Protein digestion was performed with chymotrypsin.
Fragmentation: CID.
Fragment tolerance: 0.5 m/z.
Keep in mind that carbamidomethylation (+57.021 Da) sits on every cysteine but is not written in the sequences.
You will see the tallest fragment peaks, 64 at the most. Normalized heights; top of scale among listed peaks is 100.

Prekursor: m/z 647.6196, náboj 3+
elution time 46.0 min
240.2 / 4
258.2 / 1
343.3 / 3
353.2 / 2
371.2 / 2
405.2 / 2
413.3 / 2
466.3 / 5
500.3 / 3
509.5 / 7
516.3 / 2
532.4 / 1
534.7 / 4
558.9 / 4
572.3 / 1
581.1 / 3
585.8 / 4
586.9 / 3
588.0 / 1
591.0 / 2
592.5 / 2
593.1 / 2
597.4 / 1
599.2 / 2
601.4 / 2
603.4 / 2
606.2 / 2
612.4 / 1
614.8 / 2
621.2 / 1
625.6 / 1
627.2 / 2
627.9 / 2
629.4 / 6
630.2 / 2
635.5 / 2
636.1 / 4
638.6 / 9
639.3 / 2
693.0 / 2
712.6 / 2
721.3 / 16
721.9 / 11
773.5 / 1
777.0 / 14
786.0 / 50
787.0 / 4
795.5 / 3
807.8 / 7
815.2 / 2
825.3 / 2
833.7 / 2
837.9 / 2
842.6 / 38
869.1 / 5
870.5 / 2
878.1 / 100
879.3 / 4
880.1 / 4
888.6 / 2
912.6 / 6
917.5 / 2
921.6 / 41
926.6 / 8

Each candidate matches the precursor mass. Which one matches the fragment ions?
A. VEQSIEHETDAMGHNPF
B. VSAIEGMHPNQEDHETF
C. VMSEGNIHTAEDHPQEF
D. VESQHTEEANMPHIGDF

VSAIEGMHPNQEDHETF, option B. Matches (b and y ions) = 5 for A, 17 for B, 4 for C and 6 for D.

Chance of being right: 99%
Ion assignments:
  627.2 y10(2+)
  693.0 y11(2+)
  721.3 y12(2+)
  786.0 y13(2+)
  842.6 y14(2+)
  878.1 y15(2+)
  921.6 y16(2+)
  371.2 b4
  500.3 b5
  888.6 b16(2+)
  240.2 b3-18
  638.6 b12-18(2+)
  777.0 y13-18(2+) or y6